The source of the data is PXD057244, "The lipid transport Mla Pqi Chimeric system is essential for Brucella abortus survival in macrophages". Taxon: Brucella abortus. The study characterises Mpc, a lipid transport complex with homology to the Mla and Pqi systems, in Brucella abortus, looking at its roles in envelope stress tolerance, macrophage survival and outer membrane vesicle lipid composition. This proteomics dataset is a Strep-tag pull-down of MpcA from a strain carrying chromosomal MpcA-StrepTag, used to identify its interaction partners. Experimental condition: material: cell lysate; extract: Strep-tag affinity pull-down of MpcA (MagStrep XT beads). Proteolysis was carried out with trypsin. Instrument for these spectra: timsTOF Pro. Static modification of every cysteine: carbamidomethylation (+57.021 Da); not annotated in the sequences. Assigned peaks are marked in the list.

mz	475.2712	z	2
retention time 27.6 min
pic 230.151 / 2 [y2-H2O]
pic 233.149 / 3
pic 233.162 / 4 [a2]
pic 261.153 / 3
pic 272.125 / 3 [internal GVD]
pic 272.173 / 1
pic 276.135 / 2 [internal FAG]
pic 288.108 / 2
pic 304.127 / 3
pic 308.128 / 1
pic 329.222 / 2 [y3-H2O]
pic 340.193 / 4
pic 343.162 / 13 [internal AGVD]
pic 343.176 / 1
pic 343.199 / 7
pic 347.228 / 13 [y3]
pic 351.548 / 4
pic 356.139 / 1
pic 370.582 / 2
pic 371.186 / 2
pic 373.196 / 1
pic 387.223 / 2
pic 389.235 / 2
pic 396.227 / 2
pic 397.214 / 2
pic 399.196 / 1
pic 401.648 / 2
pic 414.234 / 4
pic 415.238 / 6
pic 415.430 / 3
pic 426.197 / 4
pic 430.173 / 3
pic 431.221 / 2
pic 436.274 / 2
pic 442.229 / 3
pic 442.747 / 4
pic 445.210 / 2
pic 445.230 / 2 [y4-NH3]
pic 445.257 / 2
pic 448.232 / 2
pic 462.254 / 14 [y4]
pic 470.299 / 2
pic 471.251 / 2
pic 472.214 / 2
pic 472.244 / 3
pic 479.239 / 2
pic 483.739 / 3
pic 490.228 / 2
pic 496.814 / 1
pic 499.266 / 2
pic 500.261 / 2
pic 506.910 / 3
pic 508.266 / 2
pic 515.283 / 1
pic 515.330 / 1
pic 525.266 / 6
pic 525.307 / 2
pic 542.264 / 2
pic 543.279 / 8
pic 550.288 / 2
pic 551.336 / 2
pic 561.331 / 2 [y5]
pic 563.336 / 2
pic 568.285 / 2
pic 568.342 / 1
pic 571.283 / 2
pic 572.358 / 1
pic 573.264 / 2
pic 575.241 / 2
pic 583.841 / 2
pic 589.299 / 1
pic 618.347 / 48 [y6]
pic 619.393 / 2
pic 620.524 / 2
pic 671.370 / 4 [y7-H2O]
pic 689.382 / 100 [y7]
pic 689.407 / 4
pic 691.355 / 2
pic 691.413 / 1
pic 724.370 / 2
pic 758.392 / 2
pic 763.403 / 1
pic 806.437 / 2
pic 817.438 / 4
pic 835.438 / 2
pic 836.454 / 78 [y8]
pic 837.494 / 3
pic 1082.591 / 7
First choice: IFAGVDVTK, 99%
Calculated monoisotopic mass: 948.5280 Da
Mass error: -0.2 ppm
Explained intensity: 61%
Backbone bonds with an ion: 6 of 8
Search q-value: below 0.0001
Source protein: Succinate dehydrogenase flavoprotein subunit (sdhA, Q57AZ4)
Protein's organism: Brucella abortus
Measured neutral mass: 948.528 Da
Stretches of unproven order: V7-K9